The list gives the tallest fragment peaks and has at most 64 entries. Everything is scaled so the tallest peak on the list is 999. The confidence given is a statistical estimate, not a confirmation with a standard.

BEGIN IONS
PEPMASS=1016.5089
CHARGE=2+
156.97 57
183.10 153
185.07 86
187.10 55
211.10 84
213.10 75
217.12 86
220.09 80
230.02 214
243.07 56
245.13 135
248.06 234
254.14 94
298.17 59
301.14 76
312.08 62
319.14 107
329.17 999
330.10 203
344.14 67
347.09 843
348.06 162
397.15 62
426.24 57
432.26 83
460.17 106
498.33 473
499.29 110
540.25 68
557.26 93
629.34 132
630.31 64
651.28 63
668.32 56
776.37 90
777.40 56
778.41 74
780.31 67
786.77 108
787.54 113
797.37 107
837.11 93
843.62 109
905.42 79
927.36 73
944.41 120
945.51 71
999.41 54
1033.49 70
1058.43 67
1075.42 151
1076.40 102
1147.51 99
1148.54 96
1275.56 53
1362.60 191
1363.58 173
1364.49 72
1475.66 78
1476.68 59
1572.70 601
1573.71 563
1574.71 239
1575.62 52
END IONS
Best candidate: C(+57.02)SVLPLSQNQEFMPFVK(+8.01) - high
Mods: carbamidomethylation on C1 and a heavy SILAC label on K17
Molecular formula: C85[13C]6H142N20[15N]2O26S2
Monoisotopic mass: 2031.0049 Da
Error: -0.8 ppm
Bonds covered: 13 of 16
Protein: Glycine--tRNA ligase (GARS1, P41250)
Organism: Homo sapiens
Precursor neutral mass: 2031.003 Da
Order not shown by the fragments: C1-S2, P14-F15, V16-K17
Fragment annotation:
y2: 254.14
y4: 498.33
y5: 629.34
y6: 776.37
y7: 905.42
y8: 1033.49
y9: 1147.51
y10: 1275.56
y11: 1362.60
y12: 1475.66
y13: 1572.70
y13++: 786.77
y14++: 843.62
b2: 248.06
b3: 347.09
b4: 460.17
b5: 557.26
b9: 999.41
b2-H2O: 230.02
b3-H2O: 329.17
b5-NH3: 540.25
a2: 220.09
a3: 319.14
a4: 432.26
y4 isotope: 499.29
y5 isotope: 630.31
y6 isotope: 777.40
y11 isotope: 1363.58
y12 isotope: 1476.68
y13 isotope: 1573.71

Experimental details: The sample was prepared from Homo sapiens. The measurements were made on Orbitrap Fusion. Fragments were measured at unit resolution, so match them within 0.5 m/z.